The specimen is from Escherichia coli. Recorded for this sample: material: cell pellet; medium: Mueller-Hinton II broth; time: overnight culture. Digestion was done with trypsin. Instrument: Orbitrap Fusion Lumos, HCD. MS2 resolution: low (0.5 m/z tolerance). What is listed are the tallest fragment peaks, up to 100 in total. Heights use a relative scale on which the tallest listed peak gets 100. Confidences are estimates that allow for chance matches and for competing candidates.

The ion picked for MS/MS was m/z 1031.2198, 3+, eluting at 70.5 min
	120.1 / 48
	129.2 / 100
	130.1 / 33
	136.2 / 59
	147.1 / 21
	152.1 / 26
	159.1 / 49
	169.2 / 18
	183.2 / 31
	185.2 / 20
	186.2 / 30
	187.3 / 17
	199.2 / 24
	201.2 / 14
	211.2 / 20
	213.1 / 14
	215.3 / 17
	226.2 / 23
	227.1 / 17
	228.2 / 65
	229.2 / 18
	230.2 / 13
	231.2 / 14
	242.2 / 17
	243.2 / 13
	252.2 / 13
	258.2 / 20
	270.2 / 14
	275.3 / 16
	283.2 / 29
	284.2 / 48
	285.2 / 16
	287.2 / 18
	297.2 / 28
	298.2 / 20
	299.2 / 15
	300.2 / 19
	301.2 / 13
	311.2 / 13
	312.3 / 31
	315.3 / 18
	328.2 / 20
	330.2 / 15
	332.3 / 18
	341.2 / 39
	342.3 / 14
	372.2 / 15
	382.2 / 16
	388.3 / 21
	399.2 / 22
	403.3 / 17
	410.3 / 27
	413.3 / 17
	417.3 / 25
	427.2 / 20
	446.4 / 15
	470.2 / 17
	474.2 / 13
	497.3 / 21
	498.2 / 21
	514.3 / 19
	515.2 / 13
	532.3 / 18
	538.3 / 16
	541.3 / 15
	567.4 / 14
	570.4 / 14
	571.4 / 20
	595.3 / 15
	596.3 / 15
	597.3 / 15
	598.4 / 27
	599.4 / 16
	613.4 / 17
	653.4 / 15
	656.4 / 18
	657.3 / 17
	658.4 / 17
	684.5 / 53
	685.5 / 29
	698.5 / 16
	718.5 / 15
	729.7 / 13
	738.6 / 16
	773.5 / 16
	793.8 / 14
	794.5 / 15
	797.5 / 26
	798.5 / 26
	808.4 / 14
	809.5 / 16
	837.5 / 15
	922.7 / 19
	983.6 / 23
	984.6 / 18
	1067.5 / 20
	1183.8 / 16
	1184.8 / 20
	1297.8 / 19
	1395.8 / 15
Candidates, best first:
- TGKPITPEAENAADWVLNSLADLPQAIKK at M+1 (more likely than not)
- TGKPITPEAEN[+0.9840]AADWVLNSLADLPQAIKK (less likely)
Precursor neutral mass: 3090.638 Da (M+1 peak)
Ion assignments for the first candidate: 147.1 (y(1)), 275.3 (y(2)), 388.3 (y(3)), 684.5 (y(6)), 797.5 (y(7)), 399.2 (y(7)^2), 983.6 (y(9)), 1183.8 (y(11)), 1297.8 (y(12)), 287.2 (b(3)), 497.3 (b(5)), 598.4 (b(6)), 1395.8 (b(14)), 698.5 (b(14)^2), 129.2 (y(1)-18), 258.2 (y(2)-17), 685.5 (y(6) isotope), 984.6 (y(9) isotope)